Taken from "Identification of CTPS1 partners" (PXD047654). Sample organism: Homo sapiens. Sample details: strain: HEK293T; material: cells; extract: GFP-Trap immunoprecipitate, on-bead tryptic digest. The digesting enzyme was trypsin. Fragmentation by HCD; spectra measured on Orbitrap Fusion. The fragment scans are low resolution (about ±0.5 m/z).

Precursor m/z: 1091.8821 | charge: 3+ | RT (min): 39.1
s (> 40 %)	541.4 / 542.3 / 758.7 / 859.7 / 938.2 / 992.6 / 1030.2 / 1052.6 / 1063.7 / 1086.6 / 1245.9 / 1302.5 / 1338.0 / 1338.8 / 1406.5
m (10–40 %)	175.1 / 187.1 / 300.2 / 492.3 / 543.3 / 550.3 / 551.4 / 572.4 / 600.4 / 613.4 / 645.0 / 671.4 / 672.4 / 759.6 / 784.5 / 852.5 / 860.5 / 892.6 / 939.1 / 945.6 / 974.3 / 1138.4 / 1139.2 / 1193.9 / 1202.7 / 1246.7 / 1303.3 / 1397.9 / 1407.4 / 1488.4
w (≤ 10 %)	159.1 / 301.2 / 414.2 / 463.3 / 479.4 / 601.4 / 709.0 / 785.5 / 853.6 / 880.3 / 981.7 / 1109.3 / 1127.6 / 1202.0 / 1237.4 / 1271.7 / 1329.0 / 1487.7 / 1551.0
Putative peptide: SVIYHALSQKEANDSDVQPSGAQRAEAFVR
Posterior probability: 0.99
Other contenders: none close
Calculated mass: 3272.6174 Da; Explained intensity: 56%; Bonds covered: 16 of 29; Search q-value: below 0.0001; Precursor neutral mass: 3272.624 Da; Residues the ladder does not order: S1-V2, E11-A12, N13-D14, S15-D16, P19-E26, A27-V29
Assigned peaks: 159.1: a2, 175.1: y1, 187.1: b2, 300.2: b3, 463.3: b4, 492.3: y4, 572.4: a5, 600.4: b5, 601.4: b5 M+1, 645.0: y12++, 671.4: b6, 672.4: b6 M+1, 709.0: y13++, 758.7: y14++, 784.5: b7, 785.5: b7 M+1, 859.7: y16++, 880.3: b16++, 938.2: y26+++, 974.3: y18++, 981.7: b9-H2O, 992.6: y27+++, 1030.2: y28+++, 1127.6: b10, 1138.4: y21++, 1202.0: y22++, 1245.9: y23++, 1271.7: y12-NH3, 1302.5: y24++, 1329.0: y25-H2O++, 1338.0: y25++, 1406.5: y26++, 1487.7: y27++